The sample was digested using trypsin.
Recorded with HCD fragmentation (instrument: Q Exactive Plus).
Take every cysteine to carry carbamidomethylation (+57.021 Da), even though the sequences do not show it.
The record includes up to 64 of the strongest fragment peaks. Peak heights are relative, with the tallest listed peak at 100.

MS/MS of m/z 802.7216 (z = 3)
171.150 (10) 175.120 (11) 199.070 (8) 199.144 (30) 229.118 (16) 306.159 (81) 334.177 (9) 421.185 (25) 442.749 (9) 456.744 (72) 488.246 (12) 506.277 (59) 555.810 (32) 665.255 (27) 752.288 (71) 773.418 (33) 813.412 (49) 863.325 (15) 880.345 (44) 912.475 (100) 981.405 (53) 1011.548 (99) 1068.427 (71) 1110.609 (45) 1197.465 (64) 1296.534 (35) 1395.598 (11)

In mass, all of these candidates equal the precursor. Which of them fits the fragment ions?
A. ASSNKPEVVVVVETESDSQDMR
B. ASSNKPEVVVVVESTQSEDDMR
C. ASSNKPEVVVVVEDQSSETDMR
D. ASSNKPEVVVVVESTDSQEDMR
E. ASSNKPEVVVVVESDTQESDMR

B (ASSNKPEVVVVVESTQSEDDMR). Counting the matched b and y ions gives 15 for A, 19 for B, 15 for C, 17 for D and 16 for E.

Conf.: very high
Fragment matches:
175.120 → y_1
306.159 → y_2
421.185 → y_3
665.255 → y_5
752.288 → y_6
880.345 → y_7
981.405 → y_8
1068.427 → y_9
1197.465 → y_10
1296.534 → y_11
1395.598 → y_12
488.246 → b_5
813.412 → b_8
912.475 → b_9
456.744 → b_9++
1011.548 → b_10
506.277 → b_10++
1110.609 → b_11
555.810 → b_11++
863.325 → y_7-NH3
171.150 → int(VV-CO)
199.144 → int(VV)
229.118 → int(EV)